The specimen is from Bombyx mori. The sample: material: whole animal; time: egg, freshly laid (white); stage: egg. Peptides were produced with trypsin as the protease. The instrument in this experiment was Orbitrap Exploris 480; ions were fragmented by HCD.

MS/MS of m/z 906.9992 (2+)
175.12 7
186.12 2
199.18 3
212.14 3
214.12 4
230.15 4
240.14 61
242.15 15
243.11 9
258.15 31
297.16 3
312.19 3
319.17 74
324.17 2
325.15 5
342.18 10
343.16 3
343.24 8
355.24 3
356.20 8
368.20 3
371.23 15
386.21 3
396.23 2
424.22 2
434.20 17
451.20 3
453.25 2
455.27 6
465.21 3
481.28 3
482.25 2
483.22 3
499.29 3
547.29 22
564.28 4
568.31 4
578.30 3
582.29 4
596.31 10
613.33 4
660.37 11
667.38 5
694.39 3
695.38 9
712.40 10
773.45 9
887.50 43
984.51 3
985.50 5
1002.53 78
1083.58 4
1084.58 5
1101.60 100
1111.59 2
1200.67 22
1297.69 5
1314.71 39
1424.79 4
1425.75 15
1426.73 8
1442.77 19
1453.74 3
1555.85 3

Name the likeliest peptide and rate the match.
GSIIQNVVN(+0.98)NLIIDGSR
Certainty: confident, 98%

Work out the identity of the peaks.
| m/z | ion |
|---|---|
| 175.12 | y1 |
| 319.17 | y3 |
| 434.20 | y4 |
| 547.29 | y5 |
| 660.37 | y6 |
| 773.45 | y7 |
| 887.50 | y8 |
| 1002.53 | y9 |
| 1101.60 | y10 |
| 1200.67 | y11 |
| 1314.71 | y12 |
| 1442.77 | y13 |
| 1555.85 | y14 |
| 258.15 | b3 |
| 371.23 | b4 |
| 499.29 | b5 |
| 613.33 | b6 |
| 712.40 | b7 |
| 984.51 | y9-H2O |
| 985.50 | y9-NH3 |
| 1083.58 | y10-H2O |
| 1297.69 | y12-NH3 |
| 1425.75 | y13-NH3 |
| 240.14 | b3-H2O |
| 481.28 | b5-H2O |
| 596.31 | b6-NH3 |
| 694.39 | b7-H2O |
| 695.38 | b7-NH3 |
| 230.15 | a3 |
| 343.24 | a4 |
| 186.12 | internal NV-CO |
| 214.12 | internal NV |
| 242.15 | internal IQ |
| 243.11 | internal QN |
| 342.18 | internal QNV |
| 355.24 | internal IIQ |
| 356.20 | internal IQN |
| 1084.58 | y10-H2O iso1 |

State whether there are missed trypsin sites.
None present.